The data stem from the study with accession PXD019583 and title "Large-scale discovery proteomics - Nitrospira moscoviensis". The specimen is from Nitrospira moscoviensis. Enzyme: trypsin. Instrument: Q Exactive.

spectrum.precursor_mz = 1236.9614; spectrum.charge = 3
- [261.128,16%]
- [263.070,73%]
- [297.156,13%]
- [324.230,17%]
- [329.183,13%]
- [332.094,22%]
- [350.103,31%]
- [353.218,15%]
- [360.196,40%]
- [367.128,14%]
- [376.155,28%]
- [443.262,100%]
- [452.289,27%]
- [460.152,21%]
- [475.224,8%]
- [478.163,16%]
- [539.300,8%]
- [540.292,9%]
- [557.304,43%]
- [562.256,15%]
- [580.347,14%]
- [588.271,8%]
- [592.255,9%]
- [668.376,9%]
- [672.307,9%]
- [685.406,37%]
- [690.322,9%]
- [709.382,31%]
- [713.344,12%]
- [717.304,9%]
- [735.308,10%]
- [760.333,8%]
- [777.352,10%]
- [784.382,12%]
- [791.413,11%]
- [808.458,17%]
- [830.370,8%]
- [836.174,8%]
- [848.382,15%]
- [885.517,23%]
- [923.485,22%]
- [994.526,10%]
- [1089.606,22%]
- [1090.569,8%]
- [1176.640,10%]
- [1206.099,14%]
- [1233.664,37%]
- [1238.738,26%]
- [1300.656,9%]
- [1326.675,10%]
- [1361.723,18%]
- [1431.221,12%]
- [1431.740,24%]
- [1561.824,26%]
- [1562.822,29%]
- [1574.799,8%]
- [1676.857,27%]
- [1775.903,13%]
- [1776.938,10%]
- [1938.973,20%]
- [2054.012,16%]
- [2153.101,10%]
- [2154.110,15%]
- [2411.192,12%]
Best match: VIM[Oxidation]DSQSAPLLQGAEVDYVDSLQGSGFSIKNPQAK - 99%
Formula: C161H258N42O56S | Error: +7.3 ppm | Intensity explained: 73% | Backbone bonds with an ion: 20 of 34 | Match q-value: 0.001 | From protein: Iron-sulfur cluster insertion protein ErpA 2 (erpA, A0A0K2GHP6) | Organism: Nitrospira moscoviensis | Residues whose order the peaks leave open: V1-M3, P9-E15, S21-L22, G26-F27, S28-I29, P32-K35
What each peak is:
m/z 261.13: internal IM[Oxidation]
m/z 263.07: internal M[Oxidation]D
m/z 297.16: internal PQA
m/z 324.23: internal PLL
m/z 329.18: y3-NH3
m/z 332.09: internal M[Oxidation]DS-H2O
m/z 350.10: internal M[Oxidation]DS
m/z 360.20: b3
m/z 376.16: internal IM[Oxidation]D
m/z 443.26: y4
m/z 452.29: internal PLLQ
m/z 475.22: b4
m/z 478.16: internal M[Oxidation]DSQ
m/z 557.30: y5
m/z 562.26: b5
m/z 580.35: internal PLLQGA
m/z 668.38: y6-NH3
m/z 672.31: b6-H2O
m/z 685.41: y6
m/z 690.32: b6
m/z 713.34: b7-CH4SO
m/z 777.35: b7
m/z 784.38: b8-CH4SO
m/z 830.37: b8-H2O
m/z 848.38: b8
m/z 885.52: y8
m/z 994.53: b10-CH4SO
m/z 1089.61: y10
m/z 1176.64: y11
m/z 1233.66: y12
m/z 1361.72: y13
m/z 1431.22: y27++
m/z 1561.82: y15
m/z 1562.82: y15 isotope
m/z 1676.86: y16
m/z 1775.90: y17
m/z 1938.97: y18
m/z 2054.01: y19
m/z 2153.10: y20
m/z 2154.11: y20 isotope